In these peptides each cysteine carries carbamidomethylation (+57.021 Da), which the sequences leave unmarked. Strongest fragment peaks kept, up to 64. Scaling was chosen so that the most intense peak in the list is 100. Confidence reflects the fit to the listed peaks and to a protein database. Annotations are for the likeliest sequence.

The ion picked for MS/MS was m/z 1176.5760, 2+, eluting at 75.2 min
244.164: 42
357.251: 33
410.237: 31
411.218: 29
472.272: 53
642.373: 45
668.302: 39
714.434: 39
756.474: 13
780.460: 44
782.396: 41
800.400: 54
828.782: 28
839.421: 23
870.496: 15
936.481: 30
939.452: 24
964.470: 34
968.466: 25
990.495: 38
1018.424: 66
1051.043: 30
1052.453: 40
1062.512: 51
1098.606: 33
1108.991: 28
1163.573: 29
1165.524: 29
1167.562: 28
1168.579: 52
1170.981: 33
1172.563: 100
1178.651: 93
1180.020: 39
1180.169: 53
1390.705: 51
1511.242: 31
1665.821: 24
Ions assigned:
ion	m/z
y2 +PK	244.16
y3 +L	357.25
y4 +D	472.27
y6 +GI	642.37
y8 +DI	870.50
y10 +LD	1098.61
y15	1665.82
y20 2+	1062.51
b8	800.40
b8-H2O	782.40
parent-H2O 2+	1167.56
Call: DLGAGCLLYGSM(+15.99)LDDIGIDLPK
How sure: 0.90
Mods: oxidation on M12; Elemental formula: C102H166N24O35S2; Theoretical neutral mass: 2351.1389 Da; Precursor error: -0.6 ppm; Share of listed intensity explained: 28%; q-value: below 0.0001

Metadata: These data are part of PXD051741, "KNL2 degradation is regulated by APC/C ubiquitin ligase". The biological material was derived from Arabidopsis thaliana. Sample details: extract: IgG bead affinity purification, in-gel tryptic digest. The peptides come from proteins digested with trypsin. Note that the instrument was maXis.